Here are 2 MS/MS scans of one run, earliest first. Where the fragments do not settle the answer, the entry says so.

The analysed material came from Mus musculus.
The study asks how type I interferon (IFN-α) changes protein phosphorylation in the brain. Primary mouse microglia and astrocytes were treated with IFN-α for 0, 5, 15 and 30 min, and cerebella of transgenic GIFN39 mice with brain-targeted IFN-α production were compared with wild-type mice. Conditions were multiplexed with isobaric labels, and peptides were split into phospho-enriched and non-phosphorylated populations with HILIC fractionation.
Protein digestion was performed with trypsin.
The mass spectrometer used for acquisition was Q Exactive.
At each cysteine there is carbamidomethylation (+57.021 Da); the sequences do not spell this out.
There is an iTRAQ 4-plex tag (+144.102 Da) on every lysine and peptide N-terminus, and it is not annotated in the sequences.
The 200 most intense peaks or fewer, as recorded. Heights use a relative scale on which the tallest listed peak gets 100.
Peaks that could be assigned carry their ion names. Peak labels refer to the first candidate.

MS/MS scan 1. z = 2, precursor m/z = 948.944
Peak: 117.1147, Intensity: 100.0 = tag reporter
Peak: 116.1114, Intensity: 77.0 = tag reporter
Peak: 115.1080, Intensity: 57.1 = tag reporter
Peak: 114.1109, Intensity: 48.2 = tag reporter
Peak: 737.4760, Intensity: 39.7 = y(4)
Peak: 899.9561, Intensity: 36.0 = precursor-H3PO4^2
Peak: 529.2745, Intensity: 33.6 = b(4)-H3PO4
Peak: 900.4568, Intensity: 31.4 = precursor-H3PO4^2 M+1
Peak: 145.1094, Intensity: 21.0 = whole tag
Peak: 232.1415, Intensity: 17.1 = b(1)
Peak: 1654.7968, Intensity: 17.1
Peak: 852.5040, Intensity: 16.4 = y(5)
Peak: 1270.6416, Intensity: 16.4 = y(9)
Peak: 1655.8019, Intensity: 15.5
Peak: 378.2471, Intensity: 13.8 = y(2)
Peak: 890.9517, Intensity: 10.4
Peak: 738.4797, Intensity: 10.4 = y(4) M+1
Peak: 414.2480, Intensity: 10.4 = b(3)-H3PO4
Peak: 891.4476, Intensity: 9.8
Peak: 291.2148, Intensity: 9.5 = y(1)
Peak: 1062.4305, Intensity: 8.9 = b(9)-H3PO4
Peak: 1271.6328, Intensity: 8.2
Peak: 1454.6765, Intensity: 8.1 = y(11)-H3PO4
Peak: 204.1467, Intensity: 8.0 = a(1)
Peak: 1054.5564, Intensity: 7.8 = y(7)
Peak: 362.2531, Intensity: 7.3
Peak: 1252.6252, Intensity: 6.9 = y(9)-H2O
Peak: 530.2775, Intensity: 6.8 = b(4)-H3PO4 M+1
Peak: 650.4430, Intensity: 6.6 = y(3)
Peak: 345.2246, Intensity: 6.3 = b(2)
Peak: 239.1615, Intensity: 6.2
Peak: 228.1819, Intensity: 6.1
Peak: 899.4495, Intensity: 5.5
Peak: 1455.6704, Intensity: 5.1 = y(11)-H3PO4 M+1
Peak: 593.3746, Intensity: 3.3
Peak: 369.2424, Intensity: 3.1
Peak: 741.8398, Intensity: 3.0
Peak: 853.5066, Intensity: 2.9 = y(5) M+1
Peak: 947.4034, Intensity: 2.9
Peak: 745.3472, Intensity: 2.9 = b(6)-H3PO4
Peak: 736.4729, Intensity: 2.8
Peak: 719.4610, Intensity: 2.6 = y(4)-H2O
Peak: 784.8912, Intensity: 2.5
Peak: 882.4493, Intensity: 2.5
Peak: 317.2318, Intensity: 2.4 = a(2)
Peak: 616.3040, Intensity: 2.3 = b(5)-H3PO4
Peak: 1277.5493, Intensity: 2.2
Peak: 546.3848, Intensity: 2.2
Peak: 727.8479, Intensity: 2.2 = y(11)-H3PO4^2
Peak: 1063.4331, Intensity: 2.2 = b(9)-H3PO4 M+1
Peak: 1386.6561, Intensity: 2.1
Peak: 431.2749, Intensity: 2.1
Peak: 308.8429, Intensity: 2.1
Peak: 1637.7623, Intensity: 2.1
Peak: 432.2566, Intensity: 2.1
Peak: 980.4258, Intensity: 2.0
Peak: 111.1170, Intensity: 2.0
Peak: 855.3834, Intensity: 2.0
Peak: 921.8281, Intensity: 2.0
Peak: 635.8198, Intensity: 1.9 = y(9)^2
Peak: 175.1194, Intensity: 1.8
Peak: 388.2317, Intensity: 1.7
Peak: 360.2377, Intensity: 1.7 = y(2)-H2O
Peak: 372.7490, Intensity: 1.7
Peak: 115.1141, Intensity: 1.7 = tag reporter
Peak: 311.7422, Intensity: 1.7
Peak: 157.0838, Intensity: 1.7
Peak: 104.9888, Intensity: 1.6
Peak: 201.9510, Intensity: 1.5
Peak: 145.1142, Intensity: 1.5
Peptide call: SLS[Phospho]DSESDDSKSK - strong, 85%; alternatively SLSDS[Phospho]ESDDSKSK - very weak, 15%
These differ only in where the modification sits.

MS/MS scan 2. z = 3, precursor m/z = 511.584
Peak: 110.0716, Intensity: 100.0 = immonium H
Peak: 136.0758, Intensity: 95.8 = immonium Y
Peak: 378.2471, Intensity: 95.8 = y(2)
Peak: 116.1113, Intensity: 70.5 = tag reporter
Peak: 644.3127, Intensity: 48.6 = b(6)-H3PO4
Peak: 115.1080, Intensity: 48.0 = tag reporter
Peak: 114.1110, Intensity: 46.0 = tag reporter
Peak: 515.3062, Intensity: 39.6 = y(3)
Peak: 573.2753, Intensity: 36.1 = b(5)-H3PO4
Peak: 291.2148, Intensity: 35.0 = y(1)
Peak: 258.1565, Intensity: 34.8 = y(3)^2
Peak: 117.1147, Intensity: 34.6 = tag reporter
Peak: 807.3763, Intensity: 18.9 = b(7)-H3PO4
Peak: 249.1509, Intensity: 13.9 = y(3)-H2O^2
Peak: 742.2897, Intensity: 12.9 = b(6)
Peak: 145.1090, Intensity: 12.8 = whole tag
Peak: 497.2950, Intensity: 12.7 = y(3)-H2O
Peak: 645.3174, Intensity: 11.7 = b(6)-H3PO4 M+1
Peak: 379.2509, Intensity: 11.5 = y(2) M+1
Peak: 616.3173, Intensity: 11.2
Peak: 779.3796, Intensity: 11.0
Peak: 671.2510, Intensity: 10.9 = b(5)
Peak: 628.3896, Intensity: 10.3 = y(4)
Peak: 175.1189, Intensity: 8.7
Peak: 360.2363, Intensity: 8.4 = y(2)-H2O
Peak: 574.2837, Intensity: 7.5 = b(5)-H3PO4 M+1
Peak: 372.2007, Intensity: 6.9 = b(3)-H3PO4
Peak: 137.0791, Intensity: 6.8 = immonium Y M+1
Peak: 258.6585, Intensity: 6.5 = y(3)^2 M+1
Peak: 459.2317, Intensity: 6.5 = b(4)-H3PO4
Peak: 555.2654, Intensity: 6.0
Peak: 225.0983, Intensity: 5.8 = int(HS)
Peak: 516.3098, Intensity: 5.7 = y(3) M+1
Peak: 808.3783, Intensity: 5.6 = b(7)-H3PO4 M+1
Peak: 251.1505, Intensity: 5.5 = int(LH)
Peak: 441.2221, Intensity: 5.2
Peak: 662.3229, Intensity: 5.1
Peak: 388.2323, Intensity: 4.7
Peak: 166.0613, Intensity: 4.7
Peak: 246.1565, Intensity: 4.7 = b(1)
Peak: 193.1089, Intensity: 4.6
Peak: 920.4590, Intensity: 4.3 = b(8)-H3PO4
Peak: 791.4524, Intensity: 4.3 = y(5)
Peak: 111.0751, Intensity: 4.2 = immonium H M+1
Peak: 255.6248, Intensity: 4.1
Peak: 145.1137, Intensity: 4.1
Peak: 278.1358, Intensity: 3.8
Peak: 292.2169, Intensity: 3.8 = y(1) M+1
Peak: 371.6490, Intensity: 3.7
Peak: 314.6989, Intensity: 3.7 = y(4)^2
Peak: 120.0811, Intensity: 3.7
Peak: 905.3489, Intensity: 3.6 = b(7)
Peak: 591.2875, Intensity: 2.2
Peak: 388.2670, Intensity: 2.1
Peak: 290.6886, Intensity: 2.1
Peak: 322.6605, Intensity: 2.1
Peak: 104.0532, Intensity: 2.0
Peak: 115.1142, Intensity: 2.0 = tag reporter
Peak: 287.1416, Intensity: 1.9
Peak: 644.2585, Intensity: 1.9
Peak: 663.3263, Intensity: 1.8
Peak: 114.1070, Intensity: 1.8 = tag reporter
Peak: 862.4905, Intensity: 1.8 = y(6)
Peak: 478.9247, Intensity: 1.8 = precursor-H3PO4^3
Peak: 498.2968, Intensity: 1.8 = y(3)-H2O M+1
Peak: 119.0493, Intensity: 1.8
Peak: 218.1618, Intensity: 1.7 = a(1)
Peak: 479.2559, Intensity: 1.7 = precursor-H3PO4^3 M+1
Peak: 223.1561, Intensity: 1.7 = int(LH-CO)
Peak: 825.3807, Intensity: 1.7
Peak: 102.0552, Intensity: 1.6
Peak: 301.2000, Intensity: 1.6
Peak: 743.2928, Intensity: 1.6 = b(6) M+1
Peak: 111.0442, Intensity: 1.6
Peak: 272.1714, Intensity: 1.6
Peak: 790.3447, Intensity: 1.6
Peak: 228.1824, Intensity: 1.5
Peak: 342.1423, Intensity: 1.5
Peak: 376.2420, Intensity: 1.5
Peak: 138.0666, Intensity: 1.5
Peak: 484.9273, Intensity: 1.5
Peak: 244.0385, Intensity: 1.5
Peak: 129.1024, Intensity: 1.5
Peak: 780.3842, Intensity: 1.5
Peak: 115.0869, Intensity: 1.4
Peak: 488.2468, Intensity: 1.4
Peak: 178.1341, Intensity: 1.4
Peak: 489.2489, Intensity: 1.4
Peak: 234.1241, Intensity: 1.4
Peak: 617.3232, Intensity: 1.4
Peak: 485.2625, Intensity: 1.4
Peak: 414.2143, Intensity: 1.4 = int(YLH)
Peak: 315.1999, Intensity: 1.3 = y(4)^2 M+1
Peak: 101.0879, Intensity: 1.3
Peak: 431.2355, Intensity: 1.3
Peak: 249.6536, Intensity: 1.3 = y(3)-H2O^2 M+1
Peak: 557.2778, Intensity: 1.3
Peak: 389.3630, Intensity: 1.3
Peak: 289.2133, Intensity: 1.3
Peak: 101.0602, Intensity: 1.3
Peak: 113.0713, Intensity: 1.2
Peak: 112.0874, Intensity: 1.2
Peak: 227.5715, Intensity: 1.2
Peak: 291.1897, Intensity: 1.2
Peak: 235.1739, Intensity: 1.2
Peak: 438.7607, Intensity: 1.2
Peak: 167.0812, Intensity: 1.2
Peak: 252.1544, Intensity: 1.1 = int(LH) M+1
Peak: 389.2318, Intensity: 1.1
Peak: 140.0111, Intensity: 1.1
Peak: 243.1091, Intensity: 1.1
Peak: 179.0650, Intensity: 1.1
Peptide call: TGS[Phospho]SNAYLHSK - weak, 60%; alternatively TGSS[Phospho]NAYLHSK - very weak, 30%; alternatively T[Phospho]GSSNAYLHSK - very weak, 5%
These differ only in where the modification sits.